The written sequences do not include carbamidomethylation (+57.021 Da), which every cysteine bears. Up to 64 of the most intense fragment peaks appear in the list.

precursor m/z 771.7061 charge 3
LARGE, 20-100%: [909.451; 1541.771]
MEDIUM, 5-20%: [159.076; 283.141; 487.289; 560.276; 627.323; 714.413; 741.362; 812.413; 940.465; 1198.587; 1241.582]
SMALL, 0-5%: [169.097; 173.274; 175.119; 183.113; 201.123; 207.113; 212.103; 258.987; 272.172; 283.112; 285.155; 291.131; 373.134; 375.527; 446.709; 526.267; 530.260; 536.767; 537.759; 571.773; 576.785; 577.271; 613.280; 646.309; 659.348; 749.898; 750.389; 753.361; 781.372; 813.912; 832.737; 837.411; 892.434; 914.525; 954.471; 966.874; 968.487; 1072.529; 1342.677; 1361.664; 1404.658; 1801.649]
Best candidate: FVDNHGK(+43.01)VTEAYPANPNGSPR (highly likely)
Modifications: carbamylation on K7 | Chemical formula: C100H149N31O33 | Precursor mass error: +1.3 ppm | Bonds covered: 10 of 20 | Neutral mass: 2312.096 Da | Residues the ladder does not order: F1-H5, G6-V8, T9-A11, N17-S19
Peaks accounted for: [(169.10, "PA internal"), (175.12, "y1"), (183.11, "VT-H2O internal"), (201.12, "VT internal"), (212.10, "NP internal"), (272.17, "y2"), (283.14, "PAN internal"), (446.71, "y9-NH3^2"), (530.26, "y5"), (536.77, "y10^2"), (576.79, "b10-H2O^2"), (577.27, "b10-NH3^2"), (613.28, "b5"), (627.32, "y6"), (741.36, "y7"), (812.41, "y8"), (813.91, "y15-NH3^2"), (892.43, "b16^2"), (909.45, "y9"), (940.47, "b8"), (1072.53, "y10"), (1241.58, "b11"), (1404.66, "b12")]

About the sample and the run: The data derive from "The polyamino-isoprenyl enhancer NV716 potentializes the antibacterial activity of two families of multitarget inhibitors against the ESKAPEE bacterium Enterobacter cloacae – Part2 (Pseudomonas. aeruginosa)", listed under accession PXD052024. Organism: Pseudomonas aeruginosa BWHPSA046. Experimental condition: strain: PAO1; material: total cell lysate; extract: streptavidin enrichment of desthiobiotin-clicked proteins. The digestion used trypsin. What were the spectra measured on? Q Exactive Plus. The software merged each recognised isotope cluster into one peak at charge 1.